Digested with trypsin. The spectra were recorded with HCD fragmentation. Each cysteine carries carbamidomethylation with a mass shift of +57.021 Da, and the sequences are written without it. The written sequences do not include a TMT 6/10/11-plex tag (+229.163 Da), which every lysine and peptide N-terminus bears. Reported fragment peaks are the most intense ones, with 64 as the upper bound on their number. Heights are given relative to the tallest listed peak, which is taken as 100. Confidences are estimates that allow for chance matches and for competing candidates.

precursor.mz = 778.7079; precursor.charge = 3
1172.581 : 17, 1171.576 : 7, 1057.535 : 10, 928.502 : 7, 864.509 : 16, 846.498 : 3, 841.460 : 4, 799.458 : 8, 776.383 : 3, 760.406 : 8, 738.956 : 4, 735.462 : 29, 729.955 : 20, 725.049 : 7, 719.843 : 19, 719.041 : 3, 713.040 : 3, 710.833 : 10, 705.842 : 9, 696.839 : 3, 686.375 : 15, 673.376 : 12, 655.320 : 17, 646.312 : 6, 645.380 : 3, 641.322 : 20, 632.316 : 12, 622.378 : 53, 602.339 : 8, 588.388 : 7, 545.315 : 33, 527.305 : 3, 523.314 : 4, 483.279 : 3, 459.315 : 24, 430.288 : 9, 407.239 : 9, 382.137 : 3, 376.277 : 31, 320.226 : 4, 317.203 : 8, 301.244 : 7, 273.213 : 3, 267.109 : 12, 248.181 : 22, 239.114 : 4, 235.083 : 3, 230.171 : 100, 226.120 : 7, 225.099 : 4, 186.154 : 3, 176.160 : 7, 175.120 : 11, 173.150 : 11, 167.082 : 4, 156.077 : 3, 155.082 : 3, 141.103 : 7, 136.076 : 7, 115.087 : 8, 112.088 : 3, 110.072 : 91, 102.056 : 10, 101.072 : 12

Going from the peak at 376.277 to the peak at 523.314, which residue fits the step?
It works out to 147.037, which fits methionine (M) with oxidation (residue mass 147.035).

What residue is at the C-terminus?
K (lysine).

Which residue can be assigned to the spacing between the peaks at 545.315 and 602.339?
For a gap of 57.024, the match is glycine (G), with residue mass 57.021.

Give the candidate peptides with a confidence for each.
SLDGASVS(ph)ENHEIYM(ox)K
Confidence: good
Lower-ranked matches: SLDGAS(ph)VSENHEIYM(ox)K (speculative)

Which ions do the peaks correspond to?
102.056 [imm. E], 110.072 [imm. H], 136.076 [imm. Y], 230.171 [tag ion], 317.203 [b1], 376.277 [y1], 430.288 [b2], 459.315 [y2-CH4SO], 523.314 [y2], 527.305 [b3-H2O], 545.315 [b3], 602.339 [b4], 622.378 [y3-CH4SO], 645.380 [a5], 646.312 [y8-NH3++], 673.376 [b5], 686.375 [y3], 735.462 [y4-CH4SO], 760.406 [b6], 799.458 [y4], 841.460 [b7-H2O], 864.509 [y5-CH4SO], 928.502 [y5], 1057.535 [b9-H3PO4], 1171.576 [b10-H3PO4]

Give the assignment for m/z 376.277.
The peak at m/z 376.277 is assigned to y1, which represents the last residue (K), charge 1+.

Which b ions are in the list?
b1, b2, b3, b4, b5 and b6.

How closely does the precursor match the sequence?
Taking 778.7078 as the calculated m/z, the error equals +0.1 ppm.

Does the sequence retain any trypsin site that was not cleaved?
No.